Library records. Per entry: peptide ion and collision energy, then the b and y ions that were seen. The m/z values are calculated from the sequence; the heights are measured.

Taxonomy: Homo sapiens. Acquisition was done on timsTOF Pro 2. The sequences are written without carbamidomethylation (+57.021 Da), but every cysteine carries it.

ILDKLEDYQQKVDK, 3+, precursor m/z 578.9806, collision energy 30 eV
<peaks>
262.140 (701) "y2"
342.202 (619) "b3"
361.208 (380) "y3"
454.745 (999) "y7++"
470.297 (357) "b4"
489.303 (868) "y4"
576.780 (297) "y9++"
583.381 (833) "b5"
617.362 (250) "y5"
633.322 (274) "y10++"
697.370 (119) "y11++"
712.424 (630) "b6"
745.420 (809) "y6"
754.883 (583) "y12++"
794.914 (297) "b13++"
811.425 (119) "y13++"
827.451 (595) "b7"
908.484 (119) "y7"
1023.511 (535) "y8"
1118.573 (606) "b9"
1152.553 (666) "y9"
1246.631 (630) "b10"
1265.637 (143) "y10"
</peaks>

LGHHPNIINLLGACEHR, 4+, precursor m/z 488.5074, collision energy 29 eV
<peaks>
301.129 (735) "y4++"
308.172 (255) "b3"
312.178 (548) "y2"
328.667 (940) "b6++"
365.158 (627) "y6++"
385.209 (323) "b7++"
421.701 (920) "y7++"
441.220 (245) "y3"
445.231 (646) "b4"
498.772 (362) "b9++"
542.283 (206) "b5"
555.314 (274) "b10++"
601.251 (920) "y4"
656.326 (509) "b6"
672.288 (196) "y5"
729.310 (999) "y6"
769.410 (353) "b7"
882.494 (470) "b8"
955.478 (118) "y8"
996.537 (98) "b9"
1069.521 (539) "y9"
</peaks>

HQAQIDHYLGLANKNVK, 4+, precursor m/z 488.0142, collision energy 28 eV
<peaks>
266.125 (205) "b2"
337.162 (120) "b3"
393.745 (418) "y7++"
415.699 (85) "b7++"
422.256 (256) "y8++"
465.220 (230) "b4"
478.798 (777) "y9++"
488.319 (307) "y4"
497.230 (828) "b8++"
553.773 (623) "b9++"
578.305 (324) "b5"
582.283 (410) "b10++"
602.362 (521) "y5"
638.825 (452) "b11++"
673.399 (478) "y6"
693.331 (94) "b6"
786.483 (230) "y7"
830.390 (999) "b7"
956.589 (393) "y9"
993.454 (239) "b8"
1119.652 (307) "y10"
</peaks>

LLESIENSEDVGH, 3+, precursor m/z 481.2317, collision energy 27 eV
<peaks>
427.194 (999) "y4"
556.236 (338) "y5"
664.802 (607) "y12++"
1015.494 (135) "b9"
</peaks>

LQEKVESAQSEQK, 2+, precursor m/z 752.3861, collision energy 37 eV
<peaks>
242.150 (136) "b2"
371.193 (454) "b3"
404.214 (624) "y3"
499.287 (647) "b4"
598.356 (999) "b5"
690.342 (431) "y6"
727.398 (488) "b6"
906.416 (465) "y8"
</peaks>

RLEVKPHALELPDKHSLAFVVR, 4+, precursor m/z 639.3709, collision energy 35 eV
<peaks>
430.759 (333) "b7++"
464.772 (229) "y8++"
466.277 (437) "b8++"
586.333 (728) "y10++"
587.341 (479) "b10++"
591.361 (302) "y5"
626.398 (687) "b5"
634.859 (999) "y11++"
643.883 (500) "b11++"
691.401 (697) "y12++"
749.922 (583) "b13++"
791.477 (219) "y7"
847.983 (312) "y15++"
928.536 (135) "y8"
1286.758 (302) "b11"
1510.838 (114) "y13"
</peaks>

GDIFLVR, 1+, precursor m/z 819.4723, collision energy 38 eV
<peaks>
274.187 (252) "y2"
286.140 (437) "b3"
433.208 (674) "b4"
534.340 (355) "y4"
546.292 (170) "b5"
645.361 (274) "b6"
647.424 (999) "y5"
</peaks>

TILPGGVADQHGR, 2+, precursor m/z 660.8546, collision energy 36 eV
<peaks>
215.139 (338) "b2"
328.223 (197) "b3"
497.258 (787) "y4"
638.387 (236) "b7"
683.322 (999) "y6"
839.412 (87) "y8"
896.433 (543) "y9"
993.486 (393) "y10"
1089.569 (637) "b11"
1106.570 (173) "y11"
</peaks>

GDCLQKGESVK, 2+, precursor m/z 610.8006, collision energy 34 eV
<peaks>
333.086 (953) "b3"
333.213 (111) "y3"
446.170 (213) "b4"
519.277 (962) "y5"
574.229 (92) "b5"
647.372 (999) "y6"
759.345 (370) "b7"
775.431 (120) "y7"
888.388 (314) "b8"
888.515 (259) "y8"
1048.546 (213) "y9"
</peaks>

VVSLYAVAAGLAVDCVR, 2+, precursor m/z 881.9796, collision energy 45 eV
<peaks>
286.176 (250) "b3"
434.218 (999) "y3"
549.245 (596) "y4"
562.324 (509) "b5"
633.361 (327) "b6"
648.313 (307) "y5"
719.350 (106) "y6"
732.429 (250) "b7"
803.466 (394) "b8"
832.435 (211) "y7"
889.456 (413) "y8"
960.493 (230) "y9"
1031.530 (653) "y10"
1130.599 (615) "y11"
1201.636 (557) "y12"
1364.699 (355) "y13"
1564.815 (96) "y15"
</peaks>

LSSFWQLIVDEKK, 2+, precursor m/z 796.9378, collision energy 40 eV
<peaks>
275.208 (855) "y2"
288.155 (333) "b3"
404.250 (244) "y3"
435.224 (555) "b4"
519.277 (799) "y4"
618.346 (943) "y5"
731.430 (366) "y6"
749.362 (999) "b6"
844.514 (522) "y7"
862.446 (133) "b7"
972.572 (111) "y8"
1158.652 (377) "y9"
1392.752 (255) "y11"
</peaks>